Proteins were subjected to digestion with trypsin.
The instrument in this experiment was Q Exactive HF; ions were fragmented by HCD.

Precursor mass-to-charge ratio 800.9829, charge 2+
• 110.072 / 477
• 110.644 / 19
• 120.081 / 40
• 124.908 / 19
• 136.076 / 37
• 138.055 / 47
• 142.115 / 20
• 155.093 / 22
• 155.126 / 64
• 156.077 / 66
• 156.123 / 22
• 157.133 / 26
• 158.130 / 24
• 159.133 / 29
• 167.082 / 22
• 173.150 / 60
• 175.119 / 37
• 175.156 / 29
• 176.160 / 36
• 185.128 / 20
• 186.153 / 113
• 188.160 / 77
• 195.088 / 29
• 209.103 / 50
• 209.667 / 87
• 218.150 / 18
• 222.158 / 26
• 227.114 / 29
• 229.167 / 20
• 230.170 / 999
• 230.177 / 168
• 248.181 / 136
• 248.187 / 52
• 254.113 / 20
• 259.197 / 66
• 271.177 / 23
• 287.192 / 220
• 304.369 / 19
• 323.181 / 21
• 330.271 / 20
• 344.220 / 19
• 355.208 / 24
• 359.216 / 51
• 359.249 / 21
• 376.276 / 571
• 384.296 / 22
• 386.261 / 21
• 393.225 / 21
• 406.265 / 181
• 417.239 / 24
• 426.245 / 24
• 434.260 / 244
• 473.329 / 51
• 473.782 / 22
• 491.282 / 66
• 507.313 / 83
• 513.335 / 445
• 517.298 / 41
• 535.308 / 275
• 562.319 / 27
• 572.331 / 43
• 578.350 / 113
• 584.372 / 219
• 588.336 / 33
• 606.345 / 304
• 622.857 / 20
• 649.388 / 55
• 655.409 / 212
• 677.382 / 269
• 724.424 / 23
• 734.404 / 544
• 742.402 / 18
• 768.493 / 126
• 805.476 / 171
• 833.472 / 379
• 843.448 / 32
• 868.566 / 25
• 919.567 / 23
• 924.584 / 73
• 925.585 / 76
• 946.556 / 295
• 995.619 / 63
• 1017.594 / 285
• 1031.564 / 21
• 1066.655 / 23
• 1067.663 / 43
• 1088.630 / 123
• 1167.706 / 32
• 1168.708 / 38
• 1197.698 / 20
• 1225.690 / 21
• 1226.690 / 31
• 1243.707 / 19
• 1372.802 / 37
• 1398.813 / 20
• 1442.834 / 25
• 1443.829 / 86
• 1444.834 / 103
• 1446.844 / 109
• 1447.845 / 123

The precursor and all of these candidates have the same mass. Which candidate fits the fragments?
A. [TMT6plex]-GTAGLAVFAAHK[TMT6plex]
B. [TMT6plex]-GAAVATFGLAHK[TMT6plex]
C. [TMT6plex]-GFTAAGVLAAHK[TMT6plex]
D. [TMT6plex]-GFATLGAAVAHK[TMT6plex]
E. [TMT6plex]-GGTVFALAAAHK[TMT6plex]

C - [TMT6plex]-GFTAAGVLAAHK[TMT6plex]. Number of matched b and y ions: 9 for A, 7 for B, 20 for C, 11 for D and 10 for E.

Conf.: 99%
Peak identities: 110.072 (imm H), 120.081 (imm F), 157.133 (LA-CO internal), 185.128 (LA internal), 209.103 (AH internal), 230.170 (whole tag), 259.197 (a1), 287.192 (b1), 359.249 (y1-NH3), 376.276 (y1), 393.225 (LAAH internal), 406.265 (a2), 434.260 (b2), 507.313 (a3), 513.335 (y2), 517.298 (b3-H2O), 535.308 (b3), 578.350 (a4), 584.372 (y3), 588.336 (b4-H2O), 606.345 (b4), 649.388 (a5), 655.409 (y4), 677.382 (b5), 734.404 (b6), 768.493 (y5), 805.476 (a7), 833.472 (b7), 924.584 (y7), 925.585 (y7 13C), 946.556 (b8), 995.619 (y8), 1017.594 (b9), 1066.655 (y9), 1088.630 (b10), 1167.706 (y10), 1168.708 (y10 13C), 1197.698 (a11), 1225.690 (b11), 1226.690 (b11 13C)